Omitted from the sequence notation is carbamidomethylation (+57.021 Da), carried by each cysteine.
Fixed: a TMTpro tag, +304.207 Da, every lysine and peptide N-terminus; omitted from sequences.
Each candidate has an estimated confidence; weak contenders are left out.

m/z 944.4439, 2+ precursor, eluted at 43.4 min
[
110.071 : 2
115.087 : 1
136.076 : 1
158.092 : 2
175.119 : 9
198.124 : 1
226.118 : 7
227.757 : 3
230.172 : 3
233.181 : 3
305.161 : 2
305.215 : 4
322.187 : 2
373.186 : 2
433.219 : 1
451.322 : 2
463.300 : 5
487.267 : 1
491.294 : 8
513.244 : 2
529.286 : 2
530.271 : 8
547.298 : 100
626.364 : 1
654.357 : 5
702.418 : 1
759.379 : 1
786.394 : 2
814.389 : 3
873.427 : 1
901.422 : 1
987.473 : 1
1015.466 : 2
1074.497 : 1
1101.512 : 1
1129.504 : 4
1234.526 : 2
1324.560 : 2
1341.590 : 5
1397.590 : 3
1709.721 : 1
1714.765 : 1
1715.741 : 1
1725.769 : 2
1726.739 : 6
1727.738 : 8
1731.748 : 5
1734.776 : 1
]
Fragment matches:
175.119	y1 +R
322.187	y2 +F
547.298	y4 +PQ
759.379	y6 +PD
873.427	y7 +N
987.473	y8 +N
1074.497	y9 +S
1234.526	y10 +C
1397.590	y11 +Y
491.294	b1 +W
654.357	b2 +Y
814.389	b3 +C
901.422	b4 +S
1015.466	b5 +N
1129.504	b6 +N
1341.590	b8 +PD
158.092	y1-NH3
305.161	y2-NH3
433.219	y3-NH3
529.286	y4-H2O
530.271	y4-NH3
1324.560	b8-NH3
463.300	a1
626.364	a2
786.394	a3
1101.512	a6
198.124	int PQ-CO
226.118	int PQ
373.186	int PQF
136.076	immonium Y
305.215	intact tag
Putative IDs: {"WYCSNNPDPQFR": "high, 99%"}
Chemical formula: C78[13C]7H119N21[15N]2O24S
Bond coverage: 9 of 11
Source protein: MORC family CW-type zinc finger protein 3 (MORC3, Q14149)
Species: Homo sapiens
Observed mass: 1886.873 Da
Residues the ladder does not order: P7-D8, P9-Q10

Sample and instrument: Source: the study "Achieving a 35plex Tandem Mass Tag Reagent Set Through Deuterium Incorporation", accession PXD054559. Sample origin: Homo sapiens. Sample conditions: material: cells. Digestion protease: trypsin. Tandem mass spectra were obtained by HCD.